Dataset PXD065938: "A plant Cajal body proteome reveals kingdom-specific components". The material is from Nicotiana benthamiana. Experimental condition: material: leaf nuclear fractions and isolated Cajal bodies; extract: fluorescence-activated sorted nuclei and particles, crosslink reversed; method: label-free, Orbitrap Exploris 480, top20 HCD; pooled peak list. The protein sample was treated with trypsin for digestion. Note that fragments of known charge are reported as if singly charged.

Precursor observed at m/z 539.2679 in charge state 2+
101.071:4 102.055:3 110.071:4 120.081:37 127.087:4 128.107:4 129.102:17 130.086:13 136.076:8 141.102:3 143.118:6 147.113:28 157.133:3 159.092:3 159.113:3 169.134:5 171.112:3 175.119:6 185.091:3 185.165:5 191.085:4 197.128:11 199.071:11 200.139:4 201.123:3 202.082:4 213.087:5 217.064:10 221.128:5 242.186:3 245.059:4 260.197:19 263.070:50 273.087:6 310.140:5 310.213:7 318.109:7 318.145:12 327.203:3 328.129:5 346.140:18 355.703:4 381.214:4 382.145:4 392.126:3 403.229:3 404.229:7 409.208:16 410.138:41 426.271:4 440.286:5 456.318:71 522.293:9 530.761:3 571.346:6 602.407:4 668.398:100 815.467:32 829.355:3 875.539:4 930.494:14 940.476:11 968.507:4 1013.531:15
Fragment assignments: 147.113 y1 +K | 260.197 y2 +I | 456.318 y4 +PV | 571.346 y5 +D | 668.398 y6 +P | 815.467 y7 +F | 930.494 y8 +D | 263.070 b2 +M(ox)D | 410.138 b3 +F | 129.102 y1-18 | 130.086 y1-17 | 242.186 y2-18 | 199.071 b2-64 | 245.059 b2-18 | 346.140 b3-64 | 392.126 b3-18 | 382.145 a3 | 169.134 int(PV-28) | 185.091 int(PD-28) | 197.128 int(PV) | 213.087 int(PD) | 310.140 int(PDP) | 310.213 int(PVI) | 409.208 int(PDPV) | 522.293 int(PDPVI) | 120.081 imm F
First choice: M(ox)DFPDPVIK (confidence 99%)
Modifications: oxidation on M1
Formula: C49H76N10O15S
Mass error: +0.0 ppm
Measured neutral mass: 1076.521 Da
Order taken from the database: P6-V7